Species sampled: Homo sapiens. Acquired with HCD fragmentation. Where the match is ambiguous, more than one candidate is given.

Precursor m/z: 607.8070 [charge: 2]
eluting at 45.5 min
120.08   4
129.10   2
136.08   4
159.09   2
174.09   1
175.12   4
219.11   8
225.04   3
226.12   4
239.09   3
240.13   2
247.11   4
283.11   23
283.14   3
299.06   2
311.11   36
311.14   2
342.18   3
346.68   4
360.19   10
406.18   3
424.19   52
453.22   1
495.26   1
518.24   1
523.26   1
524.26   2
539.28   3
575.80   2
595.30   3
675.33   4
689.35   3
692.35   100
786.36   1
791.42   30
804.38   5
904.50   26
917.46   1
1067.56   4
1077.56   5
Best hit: M(+15.99)YLVPAAMFR, near certain, 99%
PTMs: oxidation on M1
Precursor mass error: +0.6 ppm
Share of listed intensity explained: 86%
Bonds covered: 8 of 9
Organism: Homo sapiens
Order not fixed by the main ion series: M8-F9
Assignments: 120.08 Imm-F, 136.08 Imm-Y, 175.12 y1, 240.13 internal PAA, 247.11 b2-CH4SO, 283.11 a2, 311.11 b2, 346.68 y6++, 360.19 b3-CH4SO, 406.18 b3-H2O, 424.19 b3, 453.22 y3, 495.26 a4, 523.26 b4, 524.26 y4, 575.80 precursor-CH4SO++, 595.30 y5, 675.33 y6-NH3, 692.35 y6, 791.42 y7, 904.50 y8, 1067.56 y9